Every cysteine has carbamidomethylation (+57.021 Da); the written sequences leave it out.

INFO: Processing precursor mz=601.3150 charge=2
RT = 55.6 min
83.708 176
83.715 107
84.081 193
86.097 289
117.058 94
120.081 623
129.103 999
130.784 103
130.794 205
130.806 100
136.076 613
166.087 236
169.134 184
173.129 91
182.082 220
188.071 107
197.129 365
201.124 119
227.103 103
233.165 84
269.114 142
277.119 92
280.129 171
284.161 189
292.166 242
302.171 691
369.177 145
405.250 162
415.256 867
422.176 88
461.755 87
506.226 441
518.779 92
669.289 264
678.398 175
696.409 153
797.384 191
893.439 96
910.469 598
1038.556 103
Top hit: YKIKYPENF
Conf.: very high, 99%
Modified residues: none; Monoisotopic mass: 1200.6179 Da; Precursor error: -2.0 ppm; Intensity explained: 48%; Backbone bonds with an ion: 7 of 8; Order not fixed by the main ion series: P6-E7
Fragment ions:
y(1): 166.087
y(2): 280.129
y(4): 506.226
y(5): 669.289
y(6): 797.384
y(7): 910.469
y(8): 1038.556
b(2): 292.166
b(3): 405.250
b(5): 696.409
b(7)++: 461.755
b(8)++: 518.779
y(7)-NH3: 893.439
b(5)-H2O: 678.398
int(PE): 227.103
immonium K-NH3: 84.081
immonium L/I: 86.097
immonium F: 120.081
immonium Y: 136.076

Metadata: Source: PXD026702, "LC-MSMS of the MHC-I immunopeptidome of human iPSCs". Organism(s): Homo sapiens. A protease was not used on the sample before the peptides were measured. Instrument used: Q Exactive HF.